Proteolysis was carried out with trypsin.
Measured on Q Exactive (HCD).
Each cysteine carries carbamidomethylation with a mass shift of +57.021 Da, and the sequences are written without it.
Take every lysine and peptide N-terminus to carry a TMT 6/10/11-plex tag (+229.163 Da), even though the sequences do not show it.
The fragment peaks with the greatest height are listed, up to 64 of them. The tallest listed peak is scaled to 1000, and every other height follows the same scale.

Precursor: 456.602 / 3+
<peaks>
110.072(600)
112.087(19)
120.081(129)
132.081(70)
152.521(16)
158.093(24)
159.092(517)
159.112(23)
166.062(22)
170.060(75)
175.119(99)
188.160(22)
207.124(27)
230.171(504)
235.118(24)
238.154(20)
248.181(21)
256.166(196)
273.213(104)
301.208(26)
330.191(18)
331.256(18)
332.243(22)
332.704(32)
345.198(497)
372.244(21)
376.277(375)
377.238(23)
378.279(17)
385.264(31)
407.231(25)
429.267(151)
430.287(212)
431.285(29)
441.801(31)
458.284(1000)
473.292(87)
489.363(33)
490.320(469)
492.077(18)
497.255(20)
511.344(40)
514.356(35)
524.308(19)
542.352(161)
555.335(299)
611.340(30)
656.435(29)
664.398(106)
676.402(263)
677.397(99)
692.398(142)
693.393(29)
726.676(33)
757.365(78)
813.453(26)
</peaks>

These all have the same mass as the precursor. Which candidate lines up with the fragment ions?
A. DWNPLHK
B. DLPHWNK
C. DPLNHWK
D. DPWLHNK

DLPHWNK, labeled B. Looking at matched b and y ions, we get 2 for A, 9 for B, 5 for C and 3 for D.

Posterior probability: 0.99
Ion assignments:
imm(H)	110.07
imm(W)	159.09
int PH-CO	207.12
whole tag	230.17
int PH	235.12
y3-NH3²⁺	330.19
b1	345.20
y1	376.28
y4²⁺	407.23
a2	430.29
b2	458.28
y2-NH3	473.29
y2	490.32
b3	555.34
a4	664.40
y3	676.40
b4	692.40
y4	813.45